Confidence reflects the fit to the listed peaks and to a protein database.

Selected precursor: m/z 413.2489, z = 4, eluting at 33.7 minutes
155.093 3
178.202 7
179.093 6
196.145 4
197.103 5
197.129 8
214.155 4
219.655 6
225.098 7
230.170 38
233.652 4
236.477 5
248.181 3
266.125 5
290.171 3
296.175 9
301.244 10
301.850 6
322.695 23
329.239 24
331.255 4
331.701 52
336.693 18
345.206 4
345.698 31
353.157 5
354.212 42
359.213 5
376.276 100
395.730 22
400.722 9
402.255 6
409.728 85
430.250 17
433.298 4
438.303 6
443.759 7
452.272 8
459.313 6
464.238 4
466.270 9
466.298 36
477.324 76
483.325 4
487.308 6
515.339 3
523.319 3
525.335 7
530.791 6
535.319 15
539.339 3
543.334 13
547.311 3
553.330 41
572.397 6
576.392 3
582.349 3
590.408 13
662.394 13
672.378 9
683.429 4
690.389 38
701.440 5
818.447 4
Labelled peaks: internal HS-CO (197.103) | internal HS (225.098) | whole tag (230.170) | b2++ (233.652) | internal HQ (266.125) | a1 (301.244) | b1 (329.239) | b4-H2O++ (336.693) | b4++ (345.698) | internal SHQ (353.157) | y1 (376.276) | b5-H2O++ (400.722) | b5++ (409.728) | a2 (438.303) | y2-H2O (459.313) | b6++ (466.270) | b2 (466.298) | y2 (477.324) | a3 (525.335) | b7++ (530.791) | b3-H2O (535.319) | b3 (553.330) | y3-H2O (572.397) | y3 (590.408) | a4 (662.394) | b4-H2O (672.378) | b4 (690.389) | y4-H2O (701.440) | b5 (818.447)
Top hit: (tmt)-VHSHQIELTK(tmt) (firm, 99%)
Elemental formula: C68[13C]8H126N18[15N]2O20
Precursor error: -0.1 ppm
Share of listed intensity explained: 67%
Source protein: Phospholipid-transporting ATPase 11C (Atp11c, Q9QZW0)
Protein positions: 573-582
Species: Mus musculus
Stretches of unproven order: none

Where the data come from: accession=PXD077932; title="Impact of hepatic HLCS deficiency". The sample is from Mus musculus. Sample conditions: run type: fraction series; material: liver; genotype: Hlcs floxed; time: 24 h fasted; tmt mix: eGFP-injected control and iCre-injected Hlcs liver knockout; fraction: 5. Proteins were proteolysed with trypsin. The peptide ions were fragmented by HCD; the mass spectrometer was Orbitrap Fusion Lumos.